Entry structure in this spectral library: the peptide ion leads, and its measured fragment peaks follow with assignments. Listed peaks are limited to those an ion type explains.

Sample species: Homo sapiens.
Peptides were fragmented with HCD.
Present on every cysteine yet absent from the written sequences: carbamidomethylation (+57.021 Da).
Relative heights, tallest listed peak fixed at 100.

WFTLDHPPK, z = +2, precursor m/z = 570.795
84.081; 21 = immonium K-NH3
86.097; 56 = immonium L/I
110.072; 42 = immonium H
120.081; 33 = immonium F
129.102; 45 = y1-H2O
130.086; 8 = y1-NH3
147.113; 16 = y1
159.092; 73 = immonium W
244.165; 23 = y2
306.160; 52 = a2
323.209; 8 = y3-H2O
334.155; 13 = b2
341.218; 100 = y3
460.264; 9 = y4-H2O
467.225; 10 = TLDH internal
478.277; 17 = y4
562.282; 29 = precursor-NH3++
706.388; 10 = y6
807.435; 56 = y7
954.504; 21 = y8
How sure: 99%

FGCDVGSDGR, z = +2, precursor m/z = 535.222
120.081; 92 = immonium F
133.043; 32 = immonium C(cam)
175.119; 11 = y1
177.102; 13 = a2
205.098; 15 = b2
218.060; 6 = GC internal
232.141; 47 = y2
276.065; 21 = CD internal
333.087; 14 = GCD internal
337.133; 6 = a3
365.128; 14 = b3
375.134; 5 = CDV internal
434.200; 11 = y4
480.155; 16 = b4
491.222; 100 = y5
590.290; 49 = y6
705.317; 52 = y7
865.347; 23 = y8
922.369; 42 = y9
How sure: 99%

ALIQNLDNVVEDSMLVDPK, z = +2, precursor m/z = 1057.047
129.103; 13 = y1-H2O
147.113; 12 = y1
157.134; 20 = a2
185.129; 38 = b2
226.156; 11 = y2-H2O
242.150; 27 = IQ internal
243.109; 10 = QN internal
244.166; 100 = y2
298.214; 14 = b3
356.193; 12 = IQN internal
359.193; 23 = y3
458.261; 9 = y4
523.288; 20 = b5-NH3
540.316; 13 = b5
571.348; 10 = y5
636.372; 8 = b6-NH3
653.399; 8 = b6
789.418; 14 = y7
904.448; 9 = y8
981.543; 10 = b9
1033.490; 25 = y9
1132.559; 41 = y10
1231.629; 9 = y11
1345.669; 12 = y12
1460.697; 24 = y13
1573.780; 9 = y14
1687.824; 10 = y15
How sure: 99%